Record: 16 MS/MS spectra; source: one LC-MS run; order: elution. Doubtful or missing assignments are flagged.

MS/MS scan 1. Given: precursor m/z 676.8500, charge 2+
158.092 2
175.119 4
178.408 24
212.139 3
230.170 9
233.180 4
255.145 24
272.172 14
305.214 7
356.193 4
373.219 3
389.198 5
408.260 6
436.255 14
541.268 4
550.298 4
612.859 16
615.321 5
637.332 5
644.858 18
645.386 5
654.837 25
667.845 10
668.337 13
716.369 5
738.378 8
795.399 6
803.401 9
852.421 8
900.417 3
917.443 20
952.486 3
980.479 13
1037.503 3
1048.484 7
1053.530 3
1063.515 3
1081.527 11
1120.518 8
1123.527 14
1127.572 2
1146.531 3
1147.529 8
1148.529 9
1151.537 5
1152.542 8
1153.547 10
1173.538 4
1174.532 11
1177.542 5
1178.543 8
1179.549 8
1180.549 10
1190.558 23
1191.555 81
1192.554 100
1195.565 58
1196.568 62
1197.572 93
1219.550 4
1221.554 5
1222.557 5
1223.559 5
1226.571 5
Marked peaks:
y1 +R	175.119
y2 +P	272.172
y3 +T	373.219
y6 +GGQ	615.321
y7 +T	716.369
y8 +S	803.401
y9 +N	917.443
b1 +(tmtpro)-M	436.255
b2 +N	550.298
b3 +S	637.332
b4 +T	738.378
b5 +G	795.399
b6 +G	852.421
b7 +Q	980.479
b8 +T	1081.527
y1-NH3	158.092
y2-NH3	255.145
y3-NH3	356.193
y5-NH3	541.268
y9-NH3	900.417
b8-H2O	1063.515
a1	408.260
a7	952.486
a8	1053.530
prec-H2O^2	667.845
prec-NH3^2	668.337
tag ion	305.214
Ranked matches:
1. (tmtpro)-MNSTGGQTPR	near certain, 99%
Modifications: a TMTpro tag on the N-terminus | Elemental formula: C48[13C]7H94N16[15N]2O19S | Monoisotopic mass: 1351.6839 Da | Explained intensity: 24% | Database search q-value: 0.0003 | Source protein: Protein IWS1 homolog (IWS1, Q96ST2) | Order taken from the database: none

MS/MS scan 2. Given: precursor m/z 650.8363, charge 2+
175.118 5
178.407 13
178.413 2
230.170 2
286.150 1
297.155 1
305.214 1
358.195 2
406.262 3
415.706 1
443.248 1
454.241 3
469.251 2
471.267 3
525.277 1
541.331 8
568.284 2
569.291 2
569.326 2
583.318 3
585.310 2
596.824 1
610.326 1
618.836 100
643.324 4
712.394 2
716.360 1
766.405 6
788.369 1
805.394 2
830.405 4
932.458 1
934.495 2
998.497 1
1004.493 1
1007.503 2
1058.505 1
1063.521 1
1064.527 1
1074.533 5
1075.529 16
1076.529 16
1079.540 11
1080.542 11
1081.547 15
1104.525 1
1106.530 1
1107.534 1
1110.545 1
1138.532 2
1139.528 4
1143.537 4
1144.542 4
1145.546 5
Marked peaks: -
Ranked matches: no confident match

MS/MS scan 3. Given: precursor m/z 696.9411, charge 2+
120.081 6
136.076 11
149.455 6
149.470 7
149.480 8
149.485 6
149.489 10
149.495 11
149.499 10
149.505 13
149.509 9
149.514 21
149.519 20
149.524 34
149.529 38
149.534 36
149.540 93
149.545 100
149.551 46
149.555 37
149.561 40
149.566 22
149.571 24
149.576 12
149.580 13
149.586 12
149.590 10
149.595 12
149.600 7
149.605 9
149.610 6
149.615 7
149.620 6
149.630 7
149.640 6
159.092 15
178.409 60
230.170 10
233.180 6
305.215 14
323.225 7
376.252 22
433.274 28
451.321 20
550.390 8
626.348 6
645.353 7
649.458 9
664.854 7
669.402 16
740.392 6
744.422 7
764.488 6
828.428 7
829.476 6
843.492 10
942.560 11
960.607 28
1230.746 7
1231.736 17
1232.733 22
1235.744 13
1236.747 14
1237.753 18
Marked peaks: -
Ranked matches: no peptide assigned

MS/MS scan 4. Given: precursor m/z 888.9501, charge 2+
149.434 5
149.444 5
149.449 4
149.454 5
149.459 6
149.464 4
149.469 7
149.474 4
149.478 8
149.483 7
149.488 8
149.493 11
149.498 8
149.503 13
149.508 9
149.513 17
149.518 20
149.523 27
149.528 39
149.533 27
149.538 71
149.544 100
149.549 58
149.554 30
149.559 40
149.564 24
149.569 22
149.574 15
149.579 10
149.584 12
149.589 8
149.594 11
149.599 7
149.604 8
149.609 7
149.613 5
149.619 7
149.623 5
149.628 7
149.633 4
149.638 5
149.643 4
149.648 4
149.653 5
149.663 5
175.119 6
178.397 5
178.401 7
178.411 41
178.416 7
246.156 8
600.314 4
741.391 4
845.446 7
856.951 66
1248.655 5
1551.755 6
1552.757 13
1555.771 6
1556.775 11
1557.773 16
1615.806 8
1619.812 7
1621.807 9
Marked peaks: -
Ranked matches: none found

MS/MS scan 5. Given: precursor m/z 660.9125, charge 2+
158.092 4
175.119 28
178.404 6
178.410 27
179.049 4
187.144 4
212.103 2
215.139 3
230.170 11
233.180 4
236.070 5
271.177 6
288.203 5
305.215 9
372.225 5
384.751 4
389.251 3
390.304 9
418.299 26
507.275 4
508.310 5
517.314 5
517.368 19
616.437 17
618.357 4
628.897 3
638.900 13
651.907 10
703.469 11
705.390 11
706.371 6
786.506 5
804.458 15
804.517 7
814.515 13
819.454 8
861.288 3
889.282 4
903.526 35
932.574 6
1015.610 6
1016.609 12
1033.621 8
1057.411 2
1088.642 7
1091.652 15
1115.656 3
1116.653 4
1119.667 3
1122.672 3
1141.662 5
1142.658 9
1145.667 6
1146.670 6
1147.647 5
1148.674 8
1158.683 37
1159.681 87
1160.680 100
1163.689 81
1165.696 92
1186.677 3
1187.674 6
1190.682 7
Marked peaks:
y1 +R	175.119
y2 +L	288.203
y3 +T	389.251
y4 +Q	517.314
y7 +SSI	804.458
y8 +V	903.526
b1 +(tmtpro)-I	418.299
b2 +V	517.368
b5 +SSI	804.517
b6 +Q	932.574
b7 +T	1033.621
y1-NH3	158.092
y2-NH3	271.177
y3-NH3	372.225
b5-H2O	786.506
b7-H2O	1015.610
a1	390.304
prec-H2O^2	651.907
tag ion	305.215
Ranked matches:
1. (tmtpro)-IVSSIQTLR	very likely, 90%
Modifications: a TMTpro tag on the N-terminus | Elemental formula: C52[13C]7H106N14[15N]2O17 | Monoisotopic mass: 1319.8097 Da | Explained intensity: 24% | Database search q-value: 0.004 | Source protein: Ephrin type-A receptor 6 (EPHA6, Q9UF33) | Order taken from the database: S3-I5

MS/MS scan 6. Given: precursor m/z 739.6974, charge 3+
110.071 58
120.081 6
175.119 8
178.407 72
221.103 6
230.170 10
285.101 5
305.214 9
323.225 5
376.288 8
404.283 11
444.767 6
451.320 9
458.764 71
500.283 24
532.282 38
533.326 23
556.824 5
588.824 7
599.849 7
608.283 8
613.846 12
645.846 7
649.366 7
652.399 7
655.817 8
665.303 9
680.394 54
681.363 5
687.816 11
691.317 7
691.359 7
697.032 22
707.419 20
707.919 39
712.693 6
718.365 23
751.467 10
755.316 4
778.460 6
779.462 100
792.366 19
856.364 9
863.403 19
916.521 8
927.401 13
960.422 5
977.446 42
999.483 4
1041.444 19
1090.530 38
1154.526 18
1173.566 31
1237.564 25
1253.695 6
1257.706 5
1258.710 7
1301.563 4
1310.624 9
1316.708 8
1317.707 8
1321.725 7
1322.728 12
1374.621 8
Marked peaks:
y1 +R	175.119
y5	608.283
y6 +M(ox)	755.316
y7 +T	856.364
y8 +A	927.401
y9 +N	1041.444
y10 +L	1154.526
y11 +M(ox)	1301.563
b1 +(tmtpro)-V	404.283
b2 +E	533.326
b3 +F	680.394
b4 +V	779.462
b5 +H	916.521
b5^2	458.764
b6^2 +M(ox)	532.282
b7^2 +L	588.824
b8^2 +N	645.846
b9^2 +A	681.363
y6-CH4SO	691.317
y7-CH4SO	792.366
y8-CH4SO	863.403
y9-CH4SO	977.446
y10-CH4SO	1090.530
y11-CH4SO	1237.564
y12-CH4SO	1374.621
a1	376.288
a3	652.399
a4	751.467
prec-CH4SO^3	718.365
internal HM(ox)	285.101
imm(H)	110.071
imm(F)	120.081
tag ion	305.214
Ranked matches:
1. (tmtpro)-VEFVHM(ox)LNATM(ox)C(cam)ATTR	near certain, 99%
Modifications: a TMTpro tag on the N-terminus, oxidation on M6, oxidation on M11 and carbamidomethylation on C12 | Elemental formula: C87[13C]7H154N24[15N]2O29S3 | Monoisotopic mass: 2216.0713 Da | Explained intensity: 64% | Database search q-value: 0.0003 | Source protein: Serine--tRNA ligase, cytoplasmic (SARS1, P49591) | Order taken from the database: C12-T15

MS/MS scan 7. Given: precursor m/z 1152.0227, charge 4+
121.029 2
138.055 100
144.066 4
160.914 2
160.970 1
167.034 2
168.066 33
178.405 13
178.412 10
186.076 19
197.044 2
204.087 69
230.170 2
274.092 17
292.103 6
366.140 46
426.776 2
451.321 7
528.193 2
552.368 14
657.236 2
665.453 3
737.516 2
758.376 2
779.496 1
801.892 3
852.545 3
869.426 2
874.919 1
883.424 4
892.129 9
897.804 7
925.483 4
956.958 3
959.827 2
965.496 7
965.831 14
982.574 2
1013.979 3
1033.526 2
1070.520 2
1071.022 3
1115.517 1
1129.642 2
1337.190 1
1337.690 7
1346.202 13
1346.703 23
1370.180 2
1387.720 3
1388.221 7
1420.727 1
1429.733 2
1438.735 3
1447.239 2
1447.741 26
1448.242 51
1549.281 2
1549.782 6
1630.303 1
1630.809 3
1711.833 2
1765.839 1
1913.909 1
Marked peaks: -
Ranked matches: unidentified

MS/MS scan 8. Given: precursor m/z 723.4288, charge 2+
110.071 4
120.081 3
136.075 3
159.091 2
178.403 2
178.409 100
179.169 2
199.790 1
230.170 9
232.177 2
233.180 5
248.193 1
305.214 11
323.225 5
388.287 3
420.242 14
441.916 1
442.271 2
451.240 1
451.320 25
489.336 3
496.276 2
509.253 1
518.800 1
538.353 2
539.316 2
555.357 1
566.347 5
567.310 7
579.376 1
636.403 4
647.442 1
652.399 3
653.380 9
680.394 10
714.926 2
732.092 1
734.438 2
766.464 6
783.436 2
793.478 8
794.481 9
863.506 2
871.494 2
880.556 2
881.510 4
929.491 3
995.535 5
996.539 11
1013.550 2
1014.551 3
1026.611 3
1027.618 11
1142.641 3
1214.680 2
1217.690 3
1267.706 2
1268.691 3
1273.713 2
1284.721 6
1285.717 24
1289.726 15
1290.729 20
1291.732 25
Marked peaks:
y1 +K(tmtpro)	451.320
y2 +D	566.347
y3 +S	653.380
y4 +L	766.464
y6 +FL	1026.611
b1 +(tmtpro)-D	420.242
b2 +F	567.310
b3 +L	680.394
b4 +L	793.478
b6 +SD	995.535
a2	539.316
a3	652.399
imm(F)	120.081
tag ion	305.214
Ranked matches:
1. (tmtpro)-DFLLSDK(tmtpro)	very likely, 85%
2. something unlisted	long shot, 15%
Modifications: a TMTpro tag on the N-terminus and a TMTpro tag on K7 | Elemental formula: C54[13C]14H110N10[15N]4O19 | Monoisotopic mass: 1444.8423 Da | Explained intensity: 26% | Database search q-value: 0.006 | Source protein: Adhesion G-protein coupled receptor G1 (ADGRG1, Q9Y653) | Order taken from the database: none

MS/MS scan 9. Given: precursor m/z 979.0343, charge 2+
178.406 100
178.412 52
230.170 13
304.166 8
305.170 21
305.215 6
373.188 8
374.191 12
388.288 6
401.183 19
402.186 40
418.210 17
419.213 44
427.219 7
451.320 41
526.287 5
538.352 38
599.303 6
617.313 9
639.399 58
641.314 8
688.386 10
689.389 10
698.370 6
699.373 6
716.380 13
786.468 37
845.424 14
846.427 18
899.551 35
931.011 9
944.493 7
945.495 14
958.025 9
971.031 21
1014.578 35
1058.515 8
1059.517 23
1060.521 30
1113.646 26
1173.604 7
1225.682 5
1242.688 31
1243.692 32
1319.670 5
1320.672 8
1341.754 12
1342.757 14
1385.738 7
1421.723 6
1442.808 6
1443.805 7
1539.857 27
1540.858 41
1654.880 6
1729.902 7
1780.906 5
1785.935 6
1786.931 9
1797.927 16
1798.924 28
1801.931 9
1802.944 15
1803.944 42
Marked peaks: -
Ranked matches: not identified

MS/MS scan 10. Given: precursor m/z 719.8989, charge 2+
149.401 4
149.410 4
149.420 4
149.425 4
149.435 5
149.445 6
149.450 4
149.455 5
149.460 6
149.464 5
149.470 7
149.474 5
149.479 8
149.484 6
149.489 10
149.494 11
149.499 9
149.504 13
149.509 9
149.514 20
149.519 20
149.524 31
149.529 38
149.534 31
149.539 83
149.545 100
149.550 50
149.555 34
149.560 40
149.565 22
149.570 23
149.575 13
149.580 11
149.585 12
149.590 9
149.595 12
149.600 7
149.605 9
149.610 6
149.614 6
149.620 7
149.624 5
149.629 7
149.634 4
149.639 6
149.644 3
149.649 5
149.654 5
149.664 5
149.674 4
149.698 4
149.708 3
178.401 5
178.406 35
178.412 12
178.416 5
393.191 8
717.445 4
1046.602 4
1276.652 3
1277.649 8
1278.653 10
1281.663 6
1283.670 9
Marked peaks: -
Ranked matches: none found

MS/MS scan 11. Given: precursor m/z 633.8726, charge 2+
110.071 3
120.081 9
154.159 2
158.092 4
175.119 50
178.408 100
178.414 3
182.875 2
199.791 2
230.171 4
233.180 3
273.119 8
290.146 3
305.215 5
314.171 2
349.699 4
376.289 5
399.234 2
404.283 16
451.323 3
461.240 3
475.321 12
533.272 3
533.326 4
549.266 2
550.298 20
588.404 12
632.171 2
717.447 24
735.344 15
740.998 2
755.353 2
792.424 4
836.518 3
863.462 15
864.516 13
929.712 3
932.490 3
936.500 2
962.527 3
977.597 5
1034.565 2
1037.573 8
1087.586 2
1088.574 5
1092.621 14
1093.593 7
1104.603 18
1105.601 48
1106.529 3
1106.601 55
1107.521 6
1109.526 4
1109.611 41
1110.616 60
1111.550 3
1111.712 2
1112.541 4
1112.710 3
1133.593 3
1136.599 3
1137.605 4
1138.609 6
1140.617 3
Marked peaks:
y1 +R	175.119
y2 +D	290.146
y4 +LF	550.298
y6 +LE	792.424
y7 +A	863.462
b1 +(tmtpro)-V	404.283
b2 +A	475.321
b3 +L	588.404
b4 +E	717.447
b6 +LF	977.597
b7 +D	1092.621
y1-NH3	158.092
y2-NH3	273.119
y4-NH3	533.272
a1	376.289
internal ALE	314.171
imm(F)	120.081
tag ion	305.215
Ranked matches:
1. (tmtpro)-VALELFDR	toss-up, 40%
2. (tmtpro)-AVLELFDR	long shot, 5%
3. something unlisted	toss-up, 55%
The peaks leave doubt about the order of one residue pair.

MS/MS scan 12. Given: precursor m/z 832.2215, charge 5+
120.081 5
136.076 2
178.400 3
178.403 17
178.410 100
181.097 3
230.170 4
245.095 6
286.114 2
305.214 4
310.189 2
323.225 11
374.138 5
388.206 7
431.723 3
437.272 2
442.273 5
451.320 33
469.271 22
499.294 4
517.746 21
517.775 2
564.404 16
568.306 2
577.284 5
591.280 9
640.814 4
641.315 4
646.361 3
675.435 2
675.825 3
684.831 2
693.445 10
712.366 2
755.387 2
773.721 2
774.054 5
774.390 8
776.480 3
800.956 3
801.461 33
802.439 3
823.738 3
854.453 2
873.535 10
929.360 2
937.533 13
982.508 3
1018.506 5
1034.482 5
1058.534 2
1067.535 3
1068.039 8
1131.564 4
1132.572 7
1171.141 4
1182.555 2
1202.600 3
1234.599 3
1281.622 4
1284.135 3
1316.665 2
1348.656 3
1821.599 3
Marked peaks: -
Ranked matches: unknown

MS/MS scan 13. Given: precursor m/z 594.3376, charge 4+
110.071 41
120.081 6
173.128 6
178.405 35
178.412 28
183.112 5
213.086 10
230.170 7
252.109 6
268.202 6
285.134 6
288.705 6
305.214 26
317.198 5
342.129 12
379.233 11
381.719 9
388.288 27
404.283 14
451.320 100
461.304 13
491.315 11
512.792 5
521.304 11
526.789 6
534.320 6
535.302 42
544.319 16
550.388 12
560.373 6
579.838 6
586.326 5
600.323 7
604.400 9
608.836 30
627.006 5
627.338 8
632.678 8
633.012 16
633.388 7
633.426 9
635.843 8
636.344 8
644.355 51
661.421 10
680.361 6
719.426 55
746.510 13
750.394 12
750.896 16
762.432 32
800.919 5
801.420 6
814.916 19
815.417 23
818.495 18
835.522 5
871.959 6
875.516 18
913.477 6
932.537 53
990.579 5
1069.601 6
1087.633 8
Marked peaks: -
Ranked matches: unassigned

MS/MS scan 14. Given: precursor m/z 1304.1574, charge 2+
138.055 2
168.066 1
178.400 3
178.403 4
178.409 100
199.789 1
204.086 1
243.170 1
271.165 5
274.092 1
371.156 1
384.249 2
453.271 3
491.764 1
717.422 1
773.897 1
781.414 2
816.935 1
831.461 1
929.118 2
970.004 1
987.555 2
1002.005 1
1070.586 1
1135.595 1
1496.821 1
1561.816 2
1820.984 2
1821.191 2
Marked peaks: -
Ranked matches: unknown

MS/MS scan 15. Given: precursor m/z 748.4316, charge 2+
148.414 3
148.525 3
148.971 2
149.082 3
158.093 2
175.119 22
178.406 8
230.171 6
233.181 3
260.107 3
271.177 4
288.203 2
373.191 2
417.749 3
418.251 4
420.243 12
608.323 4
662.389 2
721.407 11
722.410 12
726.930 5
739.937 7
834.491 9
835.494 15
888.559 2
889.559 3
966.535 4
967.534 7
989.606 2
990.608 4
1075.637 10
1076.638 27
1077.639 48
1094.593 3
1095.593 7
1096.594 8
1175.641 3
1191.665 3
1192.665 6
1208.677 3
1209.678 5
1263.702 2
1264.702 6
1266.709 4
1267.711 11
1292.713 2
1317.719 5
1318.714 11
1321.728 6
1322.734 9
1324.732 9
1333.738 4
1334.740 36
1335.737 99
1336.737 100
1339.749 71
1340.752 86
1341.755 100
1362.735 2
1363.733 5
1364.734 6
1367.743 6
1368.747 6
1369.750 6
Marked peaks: -
Ranked matches: no reliable match

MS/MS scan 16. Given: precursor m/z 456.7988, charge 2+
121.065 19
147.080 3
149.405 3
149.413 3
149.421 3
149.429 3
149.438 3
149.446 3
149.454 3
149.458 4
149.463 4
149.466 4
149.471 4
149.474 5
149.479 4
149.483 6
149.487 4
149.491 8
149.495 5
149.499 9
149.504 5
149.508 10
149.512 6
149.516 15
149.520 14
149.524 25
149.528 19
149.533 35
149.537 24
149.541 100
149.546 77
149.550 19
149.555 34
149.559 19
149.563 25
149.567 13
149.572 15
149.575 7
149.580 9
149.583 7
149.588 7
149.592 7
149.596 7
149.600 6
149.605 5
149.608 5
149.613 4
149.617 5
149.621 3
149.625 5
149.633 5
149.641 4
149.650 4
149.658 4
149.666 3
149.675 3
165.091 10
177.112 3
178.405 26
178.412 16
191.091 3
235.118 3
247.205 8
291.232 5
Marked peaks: -
Ranked matches: no reliable match

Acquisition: organism=Homo sapiens. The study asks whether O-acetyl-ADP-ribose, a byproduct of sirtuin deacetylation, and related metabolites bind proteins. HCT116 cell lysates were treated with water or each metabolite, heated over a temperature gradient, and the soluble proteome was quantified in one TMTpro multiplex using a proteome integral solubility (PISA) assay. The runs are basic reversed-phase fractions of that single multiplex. Sample conditions: strain: HCT116; material: cell lysate; extract: soluble fraction after 48-58 °C heat gradient; multiplexed treatments: water control, O-acetyl-ADP-ribose, ADP-ribose, nicotinamide, NAD, AMP (1 mM each). Digested with trypsin. Which instrument and fragmentation? Orbitrap Fusion Lumos and HCD.